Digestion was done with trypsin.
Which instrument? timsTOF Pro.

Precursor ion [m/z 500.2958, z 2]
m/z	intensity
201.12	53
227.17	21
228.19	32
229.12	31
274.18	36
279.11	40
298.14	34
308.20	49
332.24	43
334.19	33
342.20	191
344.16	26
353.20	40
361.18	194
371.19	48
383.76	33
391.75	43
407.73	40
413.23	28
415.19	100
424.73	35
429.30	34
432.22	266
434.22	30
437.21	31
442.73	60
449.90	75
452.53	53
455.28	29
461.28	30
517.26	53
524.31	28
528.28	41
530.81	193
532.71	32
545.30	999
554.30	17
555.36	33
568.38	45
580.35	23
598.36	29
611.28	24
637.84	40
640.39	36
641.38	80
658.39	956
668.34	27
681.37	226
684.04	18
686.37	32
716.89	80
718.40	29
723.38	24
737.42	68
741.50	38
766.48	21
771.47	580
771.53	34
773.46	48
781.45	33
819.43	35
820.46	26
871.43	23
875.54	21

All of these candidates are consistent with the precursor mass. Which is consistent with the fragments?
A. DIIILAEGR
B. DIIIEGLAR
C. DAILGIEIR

A, which is DIIILAEGR. Counting the matched b and y ions gives 9 for A, 6 for B and 1 for C.

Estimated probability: 0.99
Fragment ions: {"201.12": "a2", "227.17": "internal-II", "229.12": "b2", "342.20": "b3", "344.16": "y3-NH3", "361.18": "y3", "371.19": "internal-LAEG", "415.19": "y4-NH3", "432.22": "y4", "455.28": "b4", "528.28": "y5-NH3", "545.30": "y5", "568.38": "b5", "658.39": "y6", "771.47": "y7"}